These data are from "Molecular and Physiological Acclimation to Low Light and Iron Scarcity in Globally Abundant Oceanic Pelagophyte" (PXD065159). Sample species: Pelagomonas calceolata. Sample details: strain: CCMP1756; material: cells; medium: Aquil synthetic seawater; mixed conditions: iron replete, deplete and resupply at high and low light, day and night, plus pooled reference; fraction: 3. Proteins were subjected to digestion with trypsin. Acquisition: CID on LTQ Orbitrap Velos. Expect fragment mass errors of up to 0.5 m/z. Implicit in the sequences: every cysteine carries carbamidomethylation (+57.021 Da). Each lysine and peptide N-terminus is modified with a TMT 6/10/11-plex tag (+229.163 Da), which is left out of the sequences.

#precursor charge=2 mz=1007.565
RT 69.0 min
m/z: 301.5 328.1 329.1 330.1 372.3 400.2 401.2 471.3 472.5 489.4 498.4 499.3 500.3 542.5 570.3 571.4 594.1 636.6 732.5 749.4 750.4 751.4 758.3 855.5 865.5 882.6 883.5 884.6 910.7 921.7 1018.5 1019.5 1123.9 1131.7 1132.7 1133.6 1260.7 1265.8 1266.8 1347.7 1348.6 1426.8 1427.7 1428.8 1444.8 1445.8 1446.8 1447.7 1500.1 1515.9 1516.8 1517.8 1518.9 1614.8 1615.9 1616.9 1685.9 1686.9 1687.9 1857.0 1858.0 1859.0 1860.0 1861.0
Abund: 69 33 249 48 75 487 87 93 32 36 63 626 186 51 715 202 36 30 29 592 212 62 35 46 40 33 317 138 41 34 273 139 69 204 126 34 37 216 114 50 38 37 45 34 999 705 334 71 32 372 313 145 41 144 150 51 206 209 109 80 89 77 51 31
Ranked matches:
  VAVAPSELPGDIFASVGR: confident
Modifications: only the fixed ones
Share of listed intensity explained: 82%
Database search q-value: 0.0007
Precursor neutral mass: 2013.115 Da
Stretches of unproven order: P9-D11, I12-F13, A14-R18
What each peak is:
- b1, 329.1
- a2, 372.3
- b2, 400.2
- a3 or y5-H2O, 471.3
- y5, 489.4
- b3, 499.3
- b3 13C, 500.3
- a4, 542.5
- b4, 570.3
- b4 13C, 571.4
- y7-NH3, 732.5
- y7, 749.4
- y7 13C, 750.4
- y15 2+, 758.3
- a7, 855.5
- b7-H2O, 865.5
- b7, 883.5
- b7 13C, 884.6
- y10, 1018.5
- y10 13C, 1019.5
- y11, 1131.7
- y12, 1260.7
- b11, 1265.8
- b11 13C, 1266.8
- y13, 1347.7
- y13 13C, 1348.6
- y14-H2O, 1426.8
- y14-NH3, 1427.7
- y14-NH3 13C, 1428.8
- y14, 1444.8
- y14 13C, 1445.8
- y15, 1515.9
- y15 13C, 1516.8
- y16, 1614.8
- y16 13C, 1615.9
- y17, 1685.9
- y17 13C, 1686.9